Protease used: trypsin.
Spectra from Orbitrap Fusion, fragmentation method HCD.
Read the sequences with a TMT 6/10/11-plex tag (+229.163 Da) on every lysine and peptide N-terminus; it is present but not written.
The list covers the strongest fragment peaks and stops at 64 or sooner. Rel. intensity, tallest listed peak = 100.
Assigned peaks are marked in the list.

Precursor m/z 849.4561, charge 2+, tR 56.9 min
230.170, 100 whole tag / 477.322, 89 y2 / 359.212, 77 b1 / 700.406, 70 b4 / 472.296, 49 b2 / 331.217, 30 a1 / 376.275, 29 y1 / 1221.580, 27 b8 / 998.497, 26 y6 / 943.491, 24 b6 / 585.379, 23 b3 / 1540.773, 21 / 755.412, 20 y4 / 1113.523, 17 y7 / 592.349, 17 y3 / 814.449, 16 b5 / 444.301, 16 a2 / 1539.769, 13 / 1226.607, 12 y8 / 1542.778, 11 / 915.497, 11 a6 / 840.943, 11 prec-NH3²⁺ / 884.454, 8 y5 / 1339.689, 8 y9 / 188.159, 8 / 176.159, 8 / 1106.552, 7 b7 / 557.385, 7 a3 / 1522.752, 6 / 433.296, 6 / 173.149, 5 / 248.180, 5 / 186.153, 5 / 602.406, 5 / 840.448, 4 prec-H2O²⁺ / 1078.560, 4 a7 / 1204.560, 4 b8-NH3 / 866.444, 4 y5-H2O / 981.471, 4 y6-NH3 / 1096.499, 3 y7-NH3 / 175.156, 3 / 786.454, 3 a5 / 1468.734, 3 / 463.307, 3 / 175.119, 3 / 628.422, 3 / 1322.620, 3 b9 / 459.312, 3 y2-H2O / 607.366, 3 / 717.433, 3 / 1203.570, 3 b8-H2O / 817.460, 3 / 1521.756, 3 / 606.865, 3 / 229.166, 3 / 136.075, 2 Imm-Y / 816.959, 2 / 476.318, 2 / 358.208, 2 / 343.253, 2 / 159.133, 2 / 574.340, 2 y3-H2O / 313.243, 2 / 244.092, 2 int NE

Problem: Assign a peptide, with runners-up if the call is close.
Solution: ELLDNEYDTK
Confidence: 99%